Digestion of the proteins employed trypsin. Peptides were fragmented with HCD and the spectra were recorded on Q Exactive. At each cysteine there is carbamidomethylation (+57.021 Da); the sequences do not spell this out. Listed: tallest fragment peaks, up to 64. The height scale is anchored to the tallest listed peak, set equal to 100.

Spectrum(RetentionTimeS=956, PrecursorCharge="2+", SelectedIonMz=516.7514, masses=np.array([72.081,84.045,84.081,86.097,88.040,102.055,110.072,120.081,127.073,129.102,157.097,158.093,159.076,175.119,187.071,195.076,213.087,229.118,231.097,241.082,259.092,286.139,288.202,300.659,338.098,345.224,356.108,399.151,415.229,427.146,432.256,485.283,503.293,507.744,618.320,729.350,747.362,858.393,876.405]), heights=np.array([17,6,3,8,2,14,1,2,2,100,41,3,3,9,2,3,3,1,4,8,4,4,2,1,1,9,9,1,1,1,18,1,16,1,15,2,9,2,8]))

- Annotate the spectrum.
  y1+ +R: 175.119
y2+ +L: 288.202
y3+ +G: 345.224
y4+ +S: 432.256
y5+ +A: 503.293
y6+ +D: 618.320
y7+ +E: 747.362
y8+ +E: 876.405
b2+ +GV: 157.097
b3+ +E: 286.139
y1-NH3+: 158.093
y4-NH3+: 415.229
y5-H2O+: 485.283
y6-H2O++: 300.659
y7-H2O+: 729.350
a2+: 129.102
precursor-H2O++: 507.744
internal AS: 159.076
internal DA: 187.071
internal VE: 229.118
internal EE-CO: 231.097
internal EE-H2O: 241.082
internal EE: 259.092
Imm-V: 72.081
Imm-E-H2O: 84.045
Imm-L/I: 86.097
Imm-D: 88.040
Imm-E: 102.055

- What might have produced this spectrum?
  GVEEDASGLR, probability 0.99

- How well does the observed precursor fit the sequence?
  Theory gives m/z 516.7515; the error is then -0.1 ppm.